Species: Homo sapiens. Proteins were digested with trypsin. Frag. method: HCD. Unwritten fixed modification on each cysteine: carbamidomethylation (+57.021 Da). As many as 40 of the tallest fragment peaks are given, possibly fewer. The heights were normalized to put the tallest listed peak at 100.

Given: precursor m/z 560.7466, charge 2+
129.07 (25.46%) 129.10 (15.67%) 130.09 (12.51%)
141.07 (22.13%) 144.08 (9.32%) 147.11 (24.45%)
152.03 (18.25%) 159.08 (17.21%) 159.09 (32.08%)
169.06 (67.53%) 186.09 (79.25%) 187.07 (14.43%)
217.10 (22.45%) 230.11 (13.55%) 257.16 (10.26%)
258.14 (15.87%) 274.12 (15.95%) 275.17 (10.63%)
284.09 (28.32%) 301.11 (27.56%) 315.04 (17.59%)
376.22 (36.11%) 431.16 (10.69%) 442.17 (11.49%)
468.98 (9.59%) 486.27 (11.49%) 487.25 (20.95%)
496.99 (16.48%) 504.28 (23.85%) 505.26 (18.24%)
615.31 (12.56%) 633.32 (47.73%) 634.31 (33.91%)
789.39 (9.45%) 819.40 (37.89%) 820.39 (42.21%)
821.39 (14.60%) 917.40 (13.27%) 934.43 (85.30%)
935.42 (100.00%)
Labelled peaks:
147.11 → y1
275.17 → y2
376.22 → y3
504.28 → y4
633.32 → y5
819.40 → y6
934.43 → y7
186.09 → b2
301.11 → b3
129.10 → y1-H2O
130.09 → y1-NH3
257.16 → y2-H2O
258.14 → y2-NH3
486.27 → y4-H2O
487.25 → y4-NH3
615.31 → y5-H2O
917.40 → y7-NH3
169.06 → b2-NH3
284.09 → b3-NH3
230.11 → QT internal
431.16 → DWE internal
159.09 → imm W
Rank 1: GQDWEQTQK with an M+1 precursor
How sure: fairly high, 85%
Other possibilities: GQ(deam)DWEQTQK (very low, 5%)
Deamidation and a 13C precursor both add about 1 Da.
Modifications: none
Elemental formula: C47H70N14O18
Calculated mass: 1118.4993 Da
Share of listed intensity explained: 60%
Bonds covered: 7 of 8
Protein: Deaminated glutathione amidase (NIT1, Q86X76)
Position in protein: 133-141
Measured neutral mass: 1119.479 Da (M+1 peak)